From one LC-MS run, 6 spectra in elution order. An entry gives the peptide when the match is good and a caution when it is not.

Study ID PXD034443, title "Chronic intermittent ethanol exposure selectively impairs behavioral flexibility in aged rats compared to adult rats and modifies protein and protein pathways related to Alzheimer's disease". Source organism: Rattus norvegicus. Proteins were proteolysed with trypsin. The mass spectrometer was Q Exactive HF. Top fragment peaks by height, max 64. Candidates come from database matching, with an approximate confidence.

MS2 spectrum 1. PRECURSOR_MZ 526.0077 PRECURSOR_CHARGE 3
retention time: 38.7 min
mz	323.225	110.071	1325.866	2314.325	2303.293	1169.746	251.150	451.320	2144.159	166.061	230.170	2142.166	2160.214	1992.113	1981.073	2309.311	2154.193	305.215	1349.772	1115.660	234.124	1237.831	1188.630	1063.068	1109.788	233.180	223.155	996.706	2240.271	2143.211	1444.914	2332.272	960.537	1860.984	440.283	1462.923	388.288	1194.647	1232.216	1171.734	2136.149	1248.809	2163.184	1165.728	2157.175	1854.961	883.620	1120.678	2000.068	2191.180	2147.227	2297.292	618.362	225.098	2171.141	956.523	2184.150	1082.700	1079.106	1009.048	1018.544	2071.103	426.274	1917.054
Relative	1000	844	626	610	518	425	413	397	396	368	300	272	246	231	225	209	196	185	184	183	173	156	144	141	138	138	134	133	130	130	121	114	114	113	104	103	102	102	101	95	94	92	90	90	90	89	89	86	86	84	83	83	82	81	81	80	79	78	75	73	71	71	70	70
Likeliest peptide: IHSEILK[TMTpro]K[TMTpro] - 99%
Annotation: 110.071: immonium H, 1325.866: y6, 251.150: b2, 451.320: y1, 305.215: intact tag, 1109.788: y4, 223.155: a2, 996.706: y3, 1444.914: y7-H2O, 1462.923: y7, 883.620: y2

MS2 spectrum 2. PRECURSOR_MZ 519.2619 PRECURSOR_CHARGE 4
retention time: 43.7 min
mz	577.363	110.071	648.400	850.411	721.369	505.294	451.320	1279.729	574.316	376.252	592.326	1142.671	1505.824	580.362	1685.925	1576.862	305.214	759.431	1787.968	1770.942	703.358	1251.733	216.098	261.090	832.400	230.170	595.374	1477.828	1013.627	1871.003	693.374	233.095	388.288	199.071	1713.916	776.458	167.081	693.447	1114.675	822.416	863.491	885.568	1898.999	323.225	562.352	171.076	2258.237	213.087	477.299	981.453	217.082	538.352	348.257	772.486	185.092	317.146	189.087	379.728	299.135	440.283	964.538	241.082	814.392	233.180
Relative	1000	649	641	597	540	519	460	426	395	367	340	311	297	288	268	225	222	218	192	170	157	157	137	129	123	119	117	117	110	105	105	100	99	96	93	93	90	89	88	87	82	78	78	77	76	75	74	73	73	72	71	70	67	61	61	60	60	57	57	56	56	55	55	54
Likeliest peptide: none found

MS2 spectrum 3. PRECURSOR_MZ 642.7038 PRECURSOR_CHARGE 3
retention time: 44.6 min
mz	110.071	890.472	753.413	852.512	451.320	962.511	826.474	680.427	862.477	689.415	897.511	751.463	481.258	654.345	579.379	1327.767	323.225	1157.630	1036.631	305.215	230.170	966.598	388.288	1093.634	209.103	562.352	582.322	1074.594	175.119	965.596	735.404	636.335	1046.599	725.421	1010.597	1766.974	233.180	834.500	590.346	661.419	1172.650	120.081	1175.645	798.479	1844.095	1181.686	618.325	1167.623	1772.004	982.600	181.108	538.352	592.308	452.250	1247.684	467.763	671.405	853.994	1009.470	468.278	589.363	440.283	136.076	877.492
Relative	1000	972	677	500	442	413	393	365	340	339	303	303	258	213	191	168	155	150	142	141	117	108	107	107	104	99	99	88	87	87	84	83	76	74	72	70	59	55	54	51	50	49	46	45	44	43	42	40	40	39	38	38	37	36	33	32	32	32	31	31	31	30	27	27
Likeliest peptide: [TMTpro]-M[Oxidation]TTVHAITATQK[TMTpro] - 99%
Annotation: 110.071: immonium H, 890.472: b5, 753.413: b4, 852.512: y5, 451.320: y1, 826.474: b5-CH4SO, 680.427: y3, 862.477: a5, 689.415: b4-CH4SO, 897.511: b6-CH4SO, 751.463: y4, 481.258: b6²⁺, 654.345: b3, 579.379: y2, 1157.630: b8-H2O, 1036.631: y7, 305.215: intact tag, 209.103: internal HA, 562.352: y2-NH3, 1074.594: b7, 965.596: y6, 735.404: b4-H2O, 636.335: b3-H2O, 1046.599: a7, 725.421: a4, 1010.597: b7-CH4SO, 834.500: y5-H2O, 590.346: b3-CH4SO, 1175.645: b8, 181.108: internal HA-CO, 452.250: b1

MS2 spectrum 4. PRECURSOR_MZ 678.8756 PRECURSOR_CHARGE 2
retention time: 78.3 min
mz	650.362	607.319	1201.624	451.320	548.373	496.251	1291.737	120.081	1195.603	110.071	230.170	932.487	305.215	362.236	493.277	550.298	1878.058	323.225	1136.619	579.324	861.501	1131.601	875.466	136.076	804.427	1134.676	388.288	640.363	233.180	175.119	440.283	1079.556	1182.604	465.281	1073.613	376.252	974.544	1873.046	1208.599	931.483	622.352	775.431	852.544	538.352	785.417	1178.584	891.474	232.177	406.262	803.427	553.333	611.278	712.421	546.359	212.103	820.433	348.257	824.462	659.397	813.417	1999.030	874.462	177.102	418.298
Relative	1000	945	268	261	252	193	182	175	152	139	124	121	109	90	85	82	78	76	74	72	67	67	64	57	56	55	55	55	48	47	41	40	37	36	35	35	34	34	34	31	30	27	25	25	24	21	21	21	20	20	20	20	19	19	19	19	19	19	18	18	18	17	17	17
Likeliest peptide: [TMTpro]-ALGLSN[Deamidated]FSSR - 70%
Annotation: 496.251: y4, 120.081: immonium F, 305.215: intact tag, 861.501: b6, 175.119: y1, 376.252: b1, 611.278: y5, 546.359: b3, 348.257: a1

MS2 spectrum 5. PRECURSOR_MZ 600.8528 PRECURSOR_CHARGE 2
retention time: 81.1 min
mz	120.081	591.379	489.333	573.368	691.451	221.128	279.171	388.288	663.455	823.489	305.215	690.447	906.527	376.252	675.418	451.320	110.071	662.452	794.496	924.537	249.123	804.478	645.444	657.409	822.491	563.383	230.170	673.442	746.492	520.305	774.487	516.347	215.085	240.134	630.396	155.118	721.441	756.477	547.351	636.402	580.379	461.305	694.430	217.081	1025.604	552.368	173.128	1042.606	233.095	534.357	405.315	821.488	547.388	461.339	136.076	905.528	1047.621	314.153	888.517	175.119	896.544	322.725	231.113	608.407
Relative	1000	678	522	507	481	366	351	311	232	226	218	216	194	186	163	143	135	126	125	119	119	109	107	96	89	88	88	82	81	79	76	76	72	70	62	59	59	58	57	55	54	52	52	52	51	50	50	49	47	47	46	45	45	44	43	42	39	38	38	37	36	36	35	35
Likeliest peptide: K[TMTpro]GTVMTFL - 35%
Annotation: 120.081: immonium F, 591.379: b3, 573.368: b3-H2O, 279.171: y2, 305.215: intact tag, 690.447: b4, 662.452: a4, 563.383: a3, 405.315: a1, 821.488: b5

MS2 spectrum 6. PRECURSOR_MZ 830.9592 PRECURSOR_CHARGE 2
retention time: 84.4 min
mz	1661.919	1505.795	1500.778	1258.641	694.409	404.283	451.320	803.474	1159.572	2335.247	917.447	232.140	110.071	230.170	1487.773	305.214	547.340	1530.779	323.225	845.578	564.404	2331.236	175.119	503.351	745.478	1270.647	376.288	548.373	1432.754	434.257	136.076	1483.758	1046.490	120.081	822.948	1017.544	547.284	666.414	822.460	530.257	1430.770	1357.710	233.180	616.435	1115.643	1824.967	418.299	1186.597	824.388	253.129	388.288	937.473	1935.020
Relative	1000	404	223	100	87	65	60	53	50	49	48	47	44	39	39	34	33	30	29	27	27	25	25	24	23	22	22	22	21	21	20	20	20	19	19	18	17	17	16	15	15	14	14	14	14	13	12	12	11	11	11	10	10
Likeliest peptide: [TMTpro]-VANWNQIIAN[Deamidated]GR - 50%
Annotation: 404.283: b1, 232.140: y2, 305.214: intact tag, 175.119: y1, 376.288: a1, 1017.544: b6, 1186.597: y10